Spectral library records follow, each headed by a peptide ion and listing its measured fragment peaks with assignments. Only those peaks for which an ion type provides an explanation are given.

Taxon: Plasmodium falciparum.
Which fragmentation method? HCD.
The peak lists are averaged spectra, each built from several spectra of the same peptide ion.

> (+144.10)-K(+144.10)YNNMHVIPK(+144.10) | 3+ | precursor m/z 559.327
110.07  124 <immonium H>; 145.11  178 <tag ion>; 291.21  589 <y1>; 347.71  50 <b3^2+>; 370.26  90 <y2-H2O>; 388.27  1000 <y2>; 404.73  398 <b4^2+>; 470.25  93 <b5^2+>; 501.35  243 <y3>; 538.78  294 <b6^2+>
588.31  120 <b7^2+>; 600.42  59 <y4>; 644.86  52 <b8^2+>; 808.46  154 <b4>; 911.50  56 <a5>; 939.50  238 <b5>
Confidence: confident, 99%